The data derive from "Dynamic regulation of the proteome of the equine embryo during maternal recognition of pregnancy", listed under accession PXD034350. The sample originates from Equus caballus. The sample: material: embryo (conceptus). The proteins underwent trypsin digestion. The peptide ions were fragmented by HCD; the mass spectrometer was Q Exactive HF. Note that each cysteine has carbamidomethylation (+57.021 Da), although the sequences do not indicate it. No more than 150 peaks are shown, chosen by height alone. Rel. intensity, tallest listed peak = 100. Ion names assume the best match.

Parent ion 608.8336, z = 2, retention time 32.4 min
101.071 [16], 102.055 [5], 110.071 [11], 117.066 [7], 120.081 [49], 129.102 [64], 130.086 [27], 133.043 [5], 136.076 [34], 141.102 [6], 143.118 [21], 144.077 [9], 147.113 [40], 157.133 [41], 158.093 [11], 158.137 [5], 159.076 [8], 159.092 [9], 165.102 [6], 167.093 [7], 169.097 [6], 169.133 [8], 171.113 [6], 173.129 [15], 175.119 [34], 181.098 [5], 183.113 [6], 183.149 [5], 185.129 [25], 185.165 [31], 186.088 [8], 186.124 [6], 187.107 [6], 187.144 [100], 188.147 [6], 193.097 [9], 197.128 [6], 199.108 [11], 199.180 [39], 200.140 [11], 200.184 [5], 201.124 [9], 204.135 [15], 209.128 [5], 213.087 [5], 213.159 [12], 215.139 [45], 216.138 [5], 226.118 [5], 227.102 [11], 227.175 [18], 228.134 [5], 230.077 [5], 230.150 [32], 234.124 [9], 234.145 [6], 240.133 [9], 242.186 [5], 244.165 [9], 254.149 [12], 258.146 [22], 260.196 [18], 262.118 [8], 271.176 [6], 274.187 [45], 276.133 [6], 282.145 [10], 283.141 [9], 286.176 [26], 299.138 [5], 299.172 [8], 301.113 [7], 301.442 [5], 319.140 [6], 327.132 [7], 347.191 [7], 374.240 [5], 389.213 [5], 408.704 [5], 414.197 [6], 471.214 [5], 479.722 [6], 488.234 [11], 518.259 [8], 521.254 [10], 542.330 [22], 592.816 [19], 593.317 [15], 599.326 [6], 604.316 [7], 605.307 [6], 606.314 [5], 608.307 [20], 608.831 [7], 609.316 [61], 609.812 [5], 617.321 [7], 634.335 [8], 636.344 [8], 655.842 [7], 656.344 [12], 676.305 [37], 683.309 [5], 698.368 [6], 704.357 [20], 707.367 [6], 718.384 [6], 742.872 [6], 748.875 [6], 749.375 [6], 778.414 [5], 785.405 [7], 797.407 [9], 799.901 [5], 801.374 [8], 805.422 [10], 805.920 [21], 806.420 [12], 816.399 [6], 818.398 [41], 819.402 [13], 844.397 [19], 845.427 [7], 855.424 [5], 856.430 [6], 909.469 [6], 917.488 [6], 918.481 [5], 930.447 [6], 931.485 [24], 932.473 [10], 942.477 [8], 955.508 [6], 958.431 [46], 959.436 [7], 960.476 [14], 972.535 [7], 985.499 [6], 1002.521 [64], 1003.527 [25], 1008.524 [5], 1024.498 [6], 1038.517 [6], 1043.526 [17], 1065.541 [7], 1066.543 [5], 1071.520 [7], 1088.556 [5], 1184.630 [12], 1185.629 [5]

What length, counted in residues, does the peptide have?
11 residues long.

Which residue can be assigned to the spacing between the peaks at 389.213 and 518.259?
Spacing 129.046 -> glutamate (E), residue mass 129.043.

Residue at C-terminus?
Arginine, i.e. R.

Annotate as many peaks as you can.
E immonium 102.055 | y1-NH3+ 158.093 | y1+ 175.119 | a2+ 187.144 | a2+ iso1 188.147 | b2-H2O+ 197.128 | b2+ 215.139 | y2+ 274.187 | b3+ 286.176 | internal ALN 299.172 | y3+ 389.213 | y4+ 518.259 | p++ 608.831 | y5+ 617.321 | y6+ 704.357 | y7-NH3+ 801.374 | y7+ 818.398 | y7+ iso1 819.402 | y8+ 931.485 | y9-NH3+ 985.499 | y9+ 1002.521 | y9+ iso1 1003.527

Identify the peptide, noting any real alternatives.
  TIALNSVEDVR (90%)

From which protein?
Mitochondrial import inner membrane translocase subunit TIM50 (TIMM50, A0A9L0SUN6), residues 332 to 342.